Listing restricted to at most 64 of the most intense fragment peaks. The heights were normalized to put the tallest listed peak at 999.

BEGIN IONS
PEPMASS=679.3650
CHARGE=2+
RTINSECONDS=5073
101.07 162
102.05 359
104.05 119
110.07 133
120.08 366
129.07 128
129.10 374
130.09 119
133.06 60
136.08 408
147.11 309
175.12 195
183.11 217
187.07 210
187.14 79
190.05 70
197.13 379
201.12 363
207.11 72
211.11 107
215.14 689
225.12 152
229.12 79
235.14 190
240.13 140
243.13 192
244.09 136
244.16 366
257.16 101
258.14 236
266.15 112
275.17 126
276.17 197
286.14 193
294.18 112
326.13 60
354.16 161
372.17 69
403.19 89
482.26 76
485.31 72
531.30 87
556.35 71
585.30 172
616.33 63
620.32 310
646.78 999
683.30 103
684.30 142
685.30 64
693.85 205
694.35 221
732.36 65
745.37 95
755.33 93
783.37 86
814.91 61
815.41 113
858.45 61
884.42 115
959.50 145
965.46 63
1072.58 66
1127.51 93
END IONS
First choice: EGVITIESAVDPK
Reliability: 0.99
PTMs: none
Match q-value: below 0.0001
Measured neutral mass: 1356.715 Da
Residues whose order the peaks leave open: E1-G2, S8-D11
Peak labels:
147.11,y1
244.16,y2
616.33,y6
745.37,y7
858.45,y8
959.50,y9
1072.58,y10
187.07,b2
286.14,b3
129.10,y1-H2O
130.09,y1-NH3
482.26,b5-H2O
102.05,a1
258.14,a3

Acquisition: The sample was sourced from Sparus aurata. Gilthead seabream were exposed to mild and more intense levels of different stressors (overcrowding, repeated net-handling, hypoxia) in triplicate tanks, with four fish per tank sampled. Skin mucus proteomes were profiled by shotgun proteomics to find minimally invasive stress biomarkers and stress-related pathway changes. Conditions of this sample: material: skin mucus; treatment: hypoxia. Proteins were proteolysed with trypsin. Measurements were performed with Q Exactive as the instrument.